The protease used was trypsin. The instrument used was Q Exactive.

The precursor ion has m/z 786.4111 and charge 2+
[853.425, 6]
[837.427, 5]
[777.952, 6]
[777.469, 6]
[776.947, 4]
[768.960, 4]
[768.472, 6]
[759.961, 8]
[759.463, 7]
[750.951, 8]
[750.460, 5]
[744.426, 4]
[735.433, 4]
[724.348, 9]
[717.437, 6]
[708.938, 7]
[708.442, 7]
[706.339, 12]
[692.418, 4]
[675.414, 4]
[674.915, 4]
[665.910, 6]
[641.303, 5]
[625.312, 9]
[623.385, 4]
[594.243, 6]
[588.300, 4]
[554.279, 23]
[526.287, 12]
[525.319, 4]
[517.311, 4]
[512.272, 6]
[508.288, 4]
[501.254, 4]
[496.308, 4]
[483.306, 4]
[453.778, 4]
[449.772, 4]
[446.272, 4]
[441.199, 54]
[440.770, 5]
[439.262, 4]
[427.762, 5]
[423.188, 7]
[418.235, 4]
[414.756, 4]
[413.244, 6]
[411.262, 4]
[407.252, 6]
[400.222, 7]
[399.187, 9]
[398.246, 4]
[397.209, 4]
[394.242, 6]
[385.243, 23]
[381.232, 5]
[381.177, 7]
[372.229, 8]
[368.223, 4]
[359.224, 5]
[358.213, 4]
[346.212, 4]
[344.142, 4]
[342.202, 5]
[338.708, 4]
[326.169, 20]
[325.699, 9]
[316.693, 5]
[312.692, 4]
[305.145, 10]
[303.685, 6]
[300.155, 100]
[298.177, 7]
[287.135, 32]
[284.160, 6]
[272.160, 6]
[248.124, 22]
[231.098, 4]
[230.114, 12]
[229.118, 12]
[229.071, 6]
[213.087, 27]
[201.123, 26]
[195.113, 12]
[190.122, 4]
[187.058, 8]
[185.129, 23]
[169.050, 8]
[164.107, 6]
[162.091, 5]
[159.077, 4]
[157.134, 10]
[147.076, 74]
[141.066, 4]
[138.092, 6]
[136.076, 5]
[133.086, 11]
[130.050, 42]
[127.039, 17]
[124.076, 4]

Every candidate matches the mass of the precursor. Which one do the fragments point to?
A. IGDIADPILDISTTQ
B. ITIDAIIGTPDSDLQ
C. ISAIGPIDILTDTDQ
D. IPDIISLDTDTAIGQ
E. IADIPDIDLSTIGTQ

Candidate E. Matched fragment ions of the b and y series: 2 for A, 1 for B, 4 for C, 3 for D and 7 for E.

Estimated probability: 99%
Peak assignments:
| m/z | ion |
|---|---|
| 130.05 | y1-NH3 |
| 147.08 | y1 |
| 157.13 | a2 |
| 185.13 | b2 |
| 230.11 | y2-H2O |
| 231.10 | y2-NH3 |
| 248.12 | y2 |
| 272.16 | a3 |
| 287.14 | y3-H2O |
| 300.16 | b3 |
| 305.15 | y3 |
| 326.17 | DIP internal |
| 342.20 | IDL internal |
| 344.14 | DID internal |
| 385.24 | a4 |
| 397.21 | ADIP internal |
| 400.22 | y4-H2O |
| 413.24 | b4 |
| 441.20 | DIPD internal |
| 554.28 | PDIDL internal |
| 588.30 | y6-H2O |
| 853.43 | b8 |